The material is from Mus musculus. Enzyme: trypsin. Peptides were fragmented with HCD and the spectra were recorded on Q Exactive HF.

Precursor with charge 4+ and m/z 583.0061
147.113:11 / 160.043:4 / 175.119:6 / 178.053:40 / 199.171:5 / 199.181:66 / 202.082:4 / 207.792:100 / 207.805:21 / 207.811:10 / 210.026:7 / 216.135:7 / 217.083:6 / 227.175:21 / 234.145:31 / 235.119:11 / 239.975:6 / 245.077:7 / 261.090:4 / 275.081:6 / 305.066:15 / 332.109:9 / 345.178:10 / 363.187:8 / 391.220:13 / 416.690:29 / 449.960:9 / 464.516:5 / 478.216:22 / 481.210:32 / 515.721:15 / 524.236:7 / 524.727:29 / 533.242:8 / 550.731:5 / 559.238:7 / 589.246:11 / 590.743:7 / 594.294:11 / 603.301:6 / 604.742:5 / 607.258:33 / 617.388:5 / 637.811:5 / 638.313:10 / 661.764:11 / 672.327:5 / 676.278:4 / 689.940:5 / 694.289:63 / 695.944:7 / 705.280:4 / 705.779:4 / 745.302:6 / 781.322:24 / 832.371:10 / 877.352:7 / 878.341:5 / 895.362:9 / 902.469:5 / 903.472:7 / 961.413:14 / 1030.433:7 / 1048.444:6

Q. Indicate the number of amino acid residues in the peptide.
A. The peptide is 20 residues long.

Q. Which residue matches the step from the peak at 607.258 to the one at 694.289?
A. Subtraction gives 87.031, which matches the residue mass of serine (S) (87.032).

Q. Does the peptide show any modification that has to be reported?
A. Yes, specifically carbamidomethylation on C12.

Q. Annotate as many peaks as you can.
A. y1 at 147.11, y2 at 234.15, y3 at 363.19, y4 at 478.22, y5 at 607.26, y6 at 694.29, y7 at 781.32, y8 at 895.36, b2 at 227.18, b5 at 617.39, b10^2+ at 594.29, b11^2+ at 637.81, b18^2+ at 1048.44, y2-H2O at 216.14, y3-H2O at 345.18, y5-H2O at 589.25, y6-H2O at 676.28, y8-H2O at 877.35, y8-NH3 at 878.34, a2 at 199.18, internal NS at 202.08, internal ES at 217.08, internal PH at 235.12, internal DE at 245.08, internal C[Carbamidomethyl]N at 275.08, internal DES at 332.11, internal PHR at 391.22, internal PHRPD at 603.30

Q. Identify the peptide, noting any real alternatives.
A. ILPHRPDNDESC[Carbamidomethyl]NSSEDESK [0.99]